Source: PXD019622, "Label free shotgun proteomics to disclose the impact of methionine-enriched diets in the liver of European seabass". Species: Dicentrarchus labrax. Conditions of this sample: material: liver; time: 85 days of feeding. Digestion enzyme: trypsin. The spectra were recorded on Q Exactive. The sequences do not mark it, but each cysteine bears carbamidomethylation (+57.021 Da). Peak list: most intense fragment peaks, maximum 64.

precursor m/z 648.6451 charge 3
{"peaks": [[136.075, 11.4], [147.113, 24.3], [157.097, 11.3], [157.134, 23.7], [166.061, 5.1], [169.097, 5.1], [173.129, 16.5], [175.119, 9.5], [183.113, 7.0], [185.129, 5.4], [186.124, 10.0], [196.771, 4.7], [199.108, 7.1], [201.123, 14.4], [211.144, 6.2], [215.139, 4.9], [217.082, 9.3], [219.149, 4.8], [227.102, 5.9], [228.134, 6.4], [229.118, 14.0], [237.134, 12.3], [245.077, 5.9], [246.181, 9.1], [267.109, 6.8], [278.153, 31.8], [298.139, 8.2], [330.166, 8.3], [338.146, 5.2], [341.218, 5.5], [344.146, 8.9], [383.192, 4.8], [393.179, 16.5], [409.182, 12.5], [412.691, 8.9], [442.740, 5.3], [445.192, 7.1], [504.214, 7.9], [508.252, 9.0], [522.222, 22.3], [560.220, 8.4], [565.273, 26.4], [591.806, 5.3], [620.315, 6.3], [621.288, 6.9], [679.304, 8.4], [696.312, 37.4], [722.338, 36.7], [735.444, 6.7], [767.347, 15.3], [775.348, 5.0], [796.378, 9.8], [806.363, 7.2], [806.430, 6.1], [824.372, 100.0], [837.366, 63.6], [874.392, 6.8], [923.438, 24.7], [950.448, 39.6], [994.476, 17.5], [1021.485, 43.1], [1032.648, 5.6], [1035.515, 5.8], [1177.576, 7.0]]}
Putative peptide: VHGDVGMAGVAIDTVEDMK
Chance of being right: 99%
PTMs: none; Molecular formula: C81H134N22O29S2; Explained intensity: 80%; Backbone bonds with an ion: 16 of 18; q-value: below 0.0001; Source protein: Methylmalonyl-CoA mutase, mitochondrial (mmut, A0A8C4I3N6); Protein positions: 157-175; Taxon: Dicentrarchus labrax; Precursor neutral mass: 1942.913 Da; Residues the ladder does not order: V1-H2, G3-D4
Fragment assignments: 147.113: y1 | 157.097: int. VG | 157.134: int. AI-CO | 173.129: int. TV-CO | 183.113: int. TV-H2O | 185.129: int. AI | 201.123: int. TV | 217.082: int. DT | 228.134: int. AGV | 229.118: int. ID | 237.134: b2 | 245.077: int. ED | 278.153: y2 | 330.166: int. IDT | 341.218: int. GVAI | 344.146: int. VED | 393.179: y3 | 409.182: b4 | 412.691: b9^2+ | 445.192: int. DTVE | 504.214: y4-H2O | 508.252: b5 | 522.222: y4 | 565.273: b6 | 621.288: y5 | 696.312: b7 | 722.338: y6 | 767.347: b8 | 796.378: a9 | 806.363: b9-H2O | 824.372: b9 | 837.366: y7 | 923.438: b10 | 950.448: y8 | 994.476: b11 | 1021.485: y9 | 1177.576: y11